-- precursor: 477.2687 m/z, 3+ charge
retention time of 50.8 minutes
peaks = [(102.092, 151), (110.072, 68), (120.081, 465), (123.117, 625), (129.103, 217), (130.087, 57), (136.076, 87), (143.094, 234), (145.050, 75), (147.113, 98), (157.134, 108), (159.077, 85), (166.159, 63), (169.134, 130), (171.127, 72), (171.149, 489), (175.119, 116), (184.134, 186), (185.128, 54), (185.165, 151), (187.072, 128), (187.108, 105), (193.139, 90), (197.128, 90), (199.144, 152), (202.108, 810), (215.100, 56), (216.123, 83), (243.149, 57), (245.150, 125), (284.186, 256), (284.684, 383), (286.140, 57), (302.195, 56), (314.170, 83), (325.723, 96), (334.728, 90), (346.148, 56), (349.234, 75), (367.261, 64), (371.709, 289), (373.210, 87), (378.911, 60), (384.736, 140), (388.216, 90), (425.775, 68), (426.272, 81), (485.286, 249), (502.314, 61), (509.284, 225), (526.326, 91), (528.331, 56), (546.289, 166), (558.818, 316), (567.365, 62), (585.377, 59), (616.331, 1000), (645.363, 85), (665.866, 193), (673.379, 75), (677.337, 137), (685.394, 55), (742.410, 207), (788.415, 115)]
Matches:
#1 VVDVALRPFSGGGR (confidence 90%)
Mods: none | Elemental formula: C63H104N20O18 | Theoretical neutral mass: 1428.7837 Da | Share of listed intensity explained: 31% | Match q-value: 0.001 | Source protein: Uncharacterized protein (Esi_0071_0036, D7G625) | Measured neutral mass: 1428.784 Da | Order not shown by the fragments: A5-R7, P8-G13
Marked peaks:
120.081 → F immonium
171.149 → a2
175.119 → y1
199.144 → b2
286.140 → DVA internal
314.170 → b3
509.284 → y10++
558.818 → y11++
616.331 → y12++
665.866 → y13++
677.337 → y7

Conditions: The sample was obtained from Ectocarpus siliculosus. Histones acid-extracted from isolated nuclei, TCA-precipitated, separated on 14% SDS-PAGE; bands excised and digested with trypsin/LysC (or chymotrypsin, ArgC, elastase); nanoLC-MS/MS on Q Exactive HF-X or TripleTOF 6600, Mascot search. Experimental condition: strain: Ec32; material: histones from isolated nuclei; extract: acid-extracted histones, SDS-PAGE gel band, protease digest. Digest: trypsin. Spectra from Q Exactive HF-X, fragmentation method HCD.